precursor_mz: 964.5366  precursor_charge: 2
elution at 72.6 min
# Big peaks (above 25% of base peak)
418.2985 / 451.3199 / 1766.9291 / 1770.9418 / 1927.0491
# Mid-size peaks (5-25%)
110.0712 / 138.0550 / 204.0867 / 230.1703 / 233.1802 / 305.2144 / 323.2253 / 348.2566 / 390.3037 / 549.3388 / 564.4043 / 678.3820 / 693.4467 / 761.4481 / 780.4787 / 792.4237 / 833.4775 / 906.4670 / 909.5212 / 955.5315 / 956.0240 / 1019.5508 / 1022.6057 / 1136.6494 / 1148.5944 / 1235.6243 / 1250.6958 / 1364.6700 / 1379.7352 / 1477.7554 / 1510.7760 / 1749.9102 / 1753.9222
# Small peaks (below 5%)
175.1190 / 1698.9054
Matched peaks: 451.3199 y1; 564.4043 y2; 693.4467 y3; 780.4787 y4; 909.5212 y5; 1022.6057 y6; 1136.6494 y7; 1250.6958 y8; 1379.7352 y9; 1510.7760 y10; 418.2985 b1; 549.3388 b2; 678.3820 b3; 792.4237 b4; 906.4670 b5; 1019.5508 b6; 1148.5944 b7; 1235.6243 b8; 1364.6700 b9; 1477.7554 b10; 390.3037 a1; 955.5315 parent-H2O^2+; 956.0240 parent-NH3^2+; 305.2144 tag ion
Candidate: [TMTpro]-IMENNLESELK[TMTpro] (confidence 99%)
PTMs: a TMTpro tag on the N-terminus and a TMTpro tag on K11
Chemical formula: C71[13C]14H144N16[15N]4O27S
Calculated mass: 1927.0582 Da
Precursor error: +0.3 ppm
Intensity explained: 48%
Cleavages seen: 10 of 10
Order not fixed by the main ion series: none

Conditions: Material from Rattus norvegicus was analysed. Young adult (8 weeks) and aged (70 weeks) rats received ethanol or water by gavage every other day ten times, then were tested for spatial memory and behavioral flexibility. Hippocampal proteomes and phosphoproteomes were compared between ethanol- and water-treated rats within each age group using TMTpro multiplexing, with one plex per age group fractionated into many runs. Conditions of this sample: material: hippocampus; time: young adult (8 weeks old at start); tmt mix: ethanol gavage and water gavage rats; fraction: 22. The digest was prepared with trypsin. MS used: Q Exactive HF.